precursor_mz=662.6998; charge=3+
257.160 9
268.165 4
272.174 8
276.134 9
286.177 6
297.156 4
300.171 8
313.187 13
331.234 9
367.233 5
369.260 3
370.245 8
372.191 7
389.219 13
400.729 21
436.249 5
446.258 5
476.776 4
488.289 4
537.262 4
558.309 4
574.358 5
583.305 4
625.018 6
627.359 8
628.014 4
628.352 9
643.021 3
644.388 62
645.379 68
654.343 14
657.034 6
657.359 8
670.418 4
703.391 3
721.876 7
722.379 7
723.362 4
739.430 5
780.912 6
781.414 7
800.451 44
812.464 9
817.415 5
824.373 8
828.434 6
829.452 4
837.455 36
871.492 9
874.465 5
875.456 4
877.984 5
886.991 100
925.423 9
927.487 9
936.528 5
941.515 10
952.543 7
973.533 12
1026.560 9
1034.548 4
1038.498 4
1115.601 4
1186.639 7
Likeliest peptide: NVVIRPLC[Carbamidomethyl]YAPEKDIAK (confidence 0.98)
Modifications: carbamidomethylation on C8; Chemical formula: C89H148N24O25S; Precursor mass error: +0.4 ppm; Backbone bonds with an ion: 12 of 16
Ions assigned: 331.234 (y3), 446.258 (y4), 574.358 (y5), 703.391 (y6), 800.451 (y7), 400.729 (y7++), 871.492 (y8), 436.249 (y8++), 1034.548 (y9), 654.343 (y11++), 780.912 (y13++), 837.455 (y14++), 886.991 (y15++), 936.528 (y16++), 313.187 (b3), 952.543 (b8), 476.776 (b8++), 1115.601 (b9), 558.309 (b9++), 1186.639 (b10), 828.434 (b14++), 877.984 (y15-H2O++), 657.034 (prec-NH3+++), 369.260 (internal VIR), 583.305 (internal PEKDI), 781.414 (y13++ M+1)

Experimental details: The biological material was derived from Myxococcus xanthus. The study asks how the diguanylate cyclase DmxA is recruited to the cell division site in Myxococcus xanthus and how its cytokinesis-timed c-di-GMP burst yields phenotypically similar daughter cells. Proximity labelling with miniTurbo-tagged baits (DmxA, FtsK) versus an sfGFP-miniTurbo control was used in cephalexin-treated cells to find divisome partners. Experimental condition: material: cells; treatment: biotin 100 µM and cephalexin 35 µg/ml; time: 4 h; medium: 1% CTT liquid medium; extract: streptavidin enrichment of biotinylated proteins, on-bead tryptic digest. The protease used was trypsin. Recorded with HCD fragmentation (instrument: Orbitrap Exploris 480).